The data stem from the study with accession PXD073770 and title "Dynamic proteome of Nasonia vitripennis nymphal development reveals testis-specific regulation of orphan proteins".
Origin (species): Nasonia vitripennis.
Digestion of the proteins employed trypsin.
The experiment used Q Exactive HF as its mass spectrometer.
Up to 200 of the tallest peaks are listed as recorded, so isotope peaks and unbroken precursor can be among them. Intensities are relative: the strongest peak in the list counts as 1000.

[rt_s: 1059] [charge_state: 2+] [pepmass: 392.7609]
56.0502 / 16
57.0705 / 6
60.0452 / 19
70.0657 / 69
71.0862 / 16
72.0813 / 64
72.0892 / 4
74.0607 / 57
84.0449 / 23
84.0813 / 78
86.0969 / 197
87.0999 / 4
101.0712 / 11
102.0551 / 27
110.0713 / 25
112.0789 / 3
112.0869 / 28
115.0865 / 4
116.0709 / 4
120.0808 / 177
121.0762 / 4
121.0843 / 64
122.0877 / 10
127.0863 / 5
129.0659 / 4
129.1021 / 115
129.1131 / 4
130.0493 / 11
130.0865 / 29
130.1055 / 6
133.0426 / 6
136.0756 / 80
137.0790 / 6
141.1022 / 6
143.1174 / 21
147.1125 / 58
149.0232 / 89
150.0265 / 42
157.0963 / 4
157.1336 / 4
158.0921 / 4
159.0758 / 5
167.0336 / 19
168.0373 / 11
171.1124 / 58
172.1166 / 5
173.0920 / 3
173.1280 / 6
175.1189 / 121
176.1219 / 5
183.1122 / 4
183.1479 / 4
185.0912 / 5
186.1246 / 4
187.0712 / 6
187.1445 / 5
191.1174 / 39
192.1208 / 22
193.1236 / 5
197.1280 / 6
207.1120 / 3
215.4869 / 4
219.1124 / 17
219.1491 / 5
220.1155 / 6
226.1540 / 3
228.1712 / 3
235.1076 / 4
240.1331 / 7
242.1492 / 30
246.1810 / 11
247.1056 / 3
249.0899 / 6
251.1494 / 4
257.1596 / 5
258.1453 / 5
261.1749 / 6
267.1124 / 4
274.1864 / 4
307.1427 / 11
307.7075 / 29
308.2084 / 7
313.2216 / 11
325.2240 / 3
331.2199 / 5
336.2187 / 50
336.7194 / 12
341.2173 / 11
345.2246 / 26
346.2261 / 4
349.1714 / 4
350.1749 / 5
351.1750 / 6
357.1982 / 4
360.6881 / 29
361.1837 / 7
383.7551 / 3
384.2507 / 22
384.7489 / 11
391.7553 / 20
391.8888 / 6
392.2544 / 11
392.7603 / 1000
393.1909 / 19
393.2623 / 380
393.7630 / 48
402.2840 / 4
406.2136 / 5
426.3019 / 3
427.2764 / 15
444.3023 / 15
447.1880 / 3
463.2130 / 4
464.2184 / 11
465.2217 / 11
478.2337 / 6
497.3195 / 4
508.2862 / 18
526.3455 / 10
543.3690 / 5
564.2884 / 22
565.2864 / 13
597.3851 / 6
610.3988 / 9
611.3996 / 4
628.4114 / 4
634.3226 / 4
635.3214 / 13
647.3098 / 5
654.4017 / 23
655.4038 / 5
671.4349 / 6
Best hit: LGAVIRR - 0.99
Mods: none
Formula: C34H65N13O8
Precursor mass error: -0.8 ppm
Explained intensity: 58%
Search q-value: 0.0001
Precursor neutral mass: 783.507 Da
Residues the ladder does not order: none
Annotation:
72.0813	V immonium
86.0969	L/I immonium
87.0999	L/I immonium isotope
112.0869	R-NH3 immonium
129.1131	R immonium
143.1174	a2
158.0921	y1-NH3
171.1124	b2
172.1166	b2 isotope
175.1189	y1
176.1219	y1 isotope
242.1492	b3
307.7075	y5++
308.2084	y5++ isotope
313.2216	a4
331.2199	y2
336.2187	y6++
336.7194	y6++ isotope
341.2173	b4
383.7551	precursor-H2O++
384.2507	precursor-NH3++
384.7489	precursor-NH3++ isotope
392.7603	precursor++
393.2623	precursor++ isotope
393.7630	precursor++ 2nd isotope
427.2764	y3-NH3
444.3023	y3
526.3455	y4-NH3
543.3690	y4
597.3851	y5-NH3
610.3988	b6
611.3996	b6 isotope
654.4017	y6-NH3
655.4038	y6-NH3 isotope
671.4349	y6